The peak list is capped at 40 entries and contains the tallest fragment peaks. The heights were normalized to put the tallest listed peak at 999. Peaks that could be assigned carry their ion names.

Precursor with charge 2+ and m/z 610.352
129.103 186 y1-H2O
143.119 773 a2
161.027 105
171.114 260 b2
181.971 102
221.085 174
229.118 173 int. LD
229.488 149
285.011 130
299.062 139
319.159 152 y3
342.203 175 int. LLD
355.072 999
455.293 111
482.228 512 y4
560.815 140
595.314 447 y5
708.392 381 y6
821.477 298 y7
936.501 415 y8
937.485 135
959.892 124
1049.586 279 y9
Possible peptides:
- GLLDLLIYGDK, probability 99%
Mods: none
Monoisotopic mass: 1218.6860 Da
Share of listed intensity explained: 64%
Backbone bonds with an ion: 7 of 10
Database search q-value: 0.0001
Residues whose order the peaks leave open: G1-L2, G9-K11

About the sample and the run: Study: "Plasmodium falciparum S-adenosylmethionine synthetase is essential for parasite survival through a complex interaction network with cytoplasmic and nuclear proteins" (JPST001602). Experimental condition: organism: Plasmodium falciparum; strain: NF54; extract: streptavidin pull-down of biotinylated proteins; method: nanoLC-MS/MS Orbitrap Exploris 480 DDA positive mode. Protein cleavage by trypsin. MS/MS fragmentation: HCD.